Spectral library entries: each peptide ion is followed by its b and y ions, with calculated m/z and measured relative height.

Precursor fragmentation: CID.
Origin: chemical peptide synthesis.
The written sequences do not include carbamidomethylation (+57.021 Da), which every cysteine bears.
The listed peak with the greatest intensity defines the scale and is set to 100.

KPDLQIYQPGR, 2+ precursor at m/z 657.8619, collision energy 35
226.155 30 b2
232.140 1 y2
291.666 1 b5++
329.193 67 y3
341.182 22 b3
348.208 1 b6++
367.203 1 y6++
431.233 1 y7++
454.266 37 b4
457.252 31 y4
487.775 2 y8++
542.295 2 b9++
545.288 6 y9++
582.325 22 b5
593.814 79 y10++
620.315 99 y5
695.409 30 b6
733.399 78 y6
858.472 25 b7
861.458 71 y7
974.542 98 y8
986.531 47 b8
1083.583 2 b9
1089.569 100 y9
1140.605 5 b10
1186.621 67 y10

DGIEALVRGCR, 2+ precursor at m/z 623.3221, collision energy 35
175.119 1 y1
286.140 1 b3
324.174 1 y5++
335.150 1 y2
380.716 1 y6++
392.171 4 y3
415.182 1 b4
416.235 13 y7++
456.251 1 b9++
480.756 1 y8++
486.219 1 b5
536.266 1 b10++
537.298 1 y9++
548.272 2 y4
565.809 100 y10++
599.304 1 b6
647.341 1 y5
698.372 1 b7
760.425 1 y6
831.462 1 y7
854.473 2 b8
911.495 1 b9
960.504 1 y8
1071.525 2 b10
1073.588 1 y9
1130.610 1 y10

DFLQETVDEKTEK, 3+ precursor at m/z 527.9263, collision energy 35
189.105 1 y3++
253.153 1 y4++
263.103 26 b2
276.155 1 y2
317.674 2 y5++
375.187 3 y6++
376.187 8 b3
377.203 2 y3
424.722 2 y7++
475.245 8 y8++
504.245 3 b4
505.298 2 y4
539.767 14 y9++
603.796 45 y10++
633.288 1 b5
634.341 1 y5
653.812 5 b11++
660.338 100 y11++
718.333 1 b12++
734.336 2 b6
749.368 1 y6
833.404 1 b7
848.436 1 y7
948.431 1 b8
949.484 1 y8
1078.526 1 y9

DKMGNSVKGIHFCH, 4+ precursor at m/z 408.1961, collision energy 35
122.568 1 b2++
156.077 10 y1
158.557 1 y2++
188.088 1 b3++
200.750 1 y4+++
216.599 1 b4++
232.092 2 y3++
238.444 1 y5+++
244.129 2 b2
257.452 1 y6+++
273.621 1 b5++
287.481 1 b8+++
300.621 7 y4++
306.488 1 b9+++
316.107 2 y2
317.137 2 b6++
333.173 1 y8+++
344.183 1 b10+++
357.163 3 y5++
362.183 4 y9+++
366.671 2 b7++
385.674 8 y6++
389.869 17 b11+++
432.191 1 b4
438.892 1 b12+++
449.721 12 y7++
459.229 1 b9++
463.176 100 y3
492.236 4 b13+++
499.255 6 y8++
505.583 5 y13+++
515.771 4 b10++
542.771 4 y9++
546.234 1 b5
584.301 2 b11++
599.793 3 y10++
600.235 5 y4
628.304 14 y11++
633.266 2 b6
657.835 1 b12++
693.824 1 y12++
713.319 1 y5
732.334 1 b7
770.340 2 y6
860.429 1 b8
898.435 1 y7
917.451 1 b9
997.504 1 y8
1030.535 1 b10
1084.536 1 y9